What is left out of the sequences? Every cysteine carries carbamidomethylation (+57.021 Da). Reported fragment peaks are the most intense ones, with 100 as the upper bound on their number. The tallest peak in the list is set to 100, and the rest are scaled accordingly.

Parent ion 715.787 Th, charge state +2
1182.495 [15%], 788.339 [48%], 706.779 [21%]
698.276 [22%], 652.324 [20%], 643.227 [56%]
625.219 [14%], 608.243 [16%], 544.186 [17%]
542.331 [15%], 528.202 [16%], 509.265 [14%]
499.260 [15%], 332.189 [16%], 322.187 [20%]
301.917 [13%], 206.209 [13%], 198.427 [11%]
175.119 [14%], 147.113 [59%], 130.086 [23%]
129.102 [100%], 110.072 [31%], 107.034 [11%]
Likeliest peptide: TDSDHSPDEDANK
Confidence: 0.90
Mods: none
Formula: C55H83N17O28
Cleavages seen: 3 of 12
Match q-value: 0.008
Organism: Danio rerio
Neutral mass: 1429.559 Da
Peak identities: 110.072 [H immonium], 129.102 [y1-18], 130.086 [y1-17], 147.113 [y1], 332.189 [y3], 625.219 [b6-18], 643.227 [b6], 706.779 [parent-18^2+], 788.339 [y7]

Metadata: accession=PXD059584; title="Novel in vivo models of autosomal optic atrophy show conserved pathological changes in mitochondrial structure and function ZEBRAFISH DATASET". The sample analysed here came from Danio rerio. The sample: material: larval heads. Proteins were subjected to digestion with trypsin. The mass spectrometer was Q Exactive. Peaks come from MaxQuant's processed lists, in which most multiply charged fragments are given as 1+.